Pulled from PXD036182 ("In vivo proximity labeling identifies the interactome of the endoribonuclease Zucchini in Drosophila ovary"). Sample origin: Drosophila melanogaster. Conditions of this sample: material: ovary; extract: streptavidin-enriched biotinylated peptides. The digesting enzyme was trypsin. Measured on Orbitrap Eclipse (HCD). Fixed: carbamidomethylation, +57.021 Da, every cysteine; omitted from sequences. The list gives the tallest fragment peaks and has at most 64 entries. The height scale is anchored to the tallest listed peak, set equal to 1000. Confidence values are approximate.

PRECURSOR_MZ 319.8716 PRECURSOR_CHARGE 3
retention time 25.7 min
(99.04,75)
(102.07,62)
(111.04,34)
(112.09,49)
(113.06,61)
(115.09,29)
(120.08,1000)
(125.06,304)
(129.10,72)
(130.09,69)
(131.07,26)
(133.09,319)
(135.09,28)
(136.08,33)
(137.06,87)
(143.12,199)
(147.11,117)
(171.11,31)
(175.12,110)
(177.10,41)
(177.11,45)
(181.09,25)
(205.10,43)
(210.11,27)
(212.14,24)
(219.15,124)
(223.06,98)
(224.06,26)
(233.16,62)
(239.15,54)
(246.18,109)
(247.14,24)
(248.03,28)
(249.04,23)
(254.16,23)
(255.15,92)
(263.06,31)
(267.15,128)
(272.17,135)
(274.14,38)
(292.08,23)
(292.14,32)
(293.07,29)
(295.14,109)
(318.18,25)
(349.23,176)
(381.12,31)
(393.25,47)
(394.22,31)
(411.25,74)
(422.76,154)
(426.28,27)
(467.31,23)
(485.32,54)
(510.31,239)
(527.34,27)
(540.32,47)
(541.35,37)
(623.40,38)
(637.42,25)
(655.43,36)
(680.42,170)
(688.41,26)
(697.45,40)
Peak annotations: immonium R-NH3 = 112.09, immonium F = 120.08, GI-CO internal = 143.12, GI internal = 171.11, y(1)+ = 175.12, FG-CO internal = 177.10, FG internal = 205.10, a(2)+ = 233.16, y(2)-H2O+ = 254.16, y(2)-NH3+ = 255.15, y(2)+ = 272.17, b(3)+ = 318.18, y(6)++ = 349.23, y(3)-NH3+ = 411.25, y(7)++ = 422.76, GIVR internal = 426.28, y(4)-NH3+ = 510.31, y(4)+ = 527.34, y(5)-NH3+ = 623.40, y(6)-NH3+ = 680.42, y(6)+ = 697.45
Interpretation: LFGIVRPR
Match probability: 99%
Formula: C45H76N14O9 | Backbone bonds with an ion: 6 of 7 | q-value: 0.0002 | Organism: Drosophila melanogaster | Residues whose order the peaks leave open: V5-R6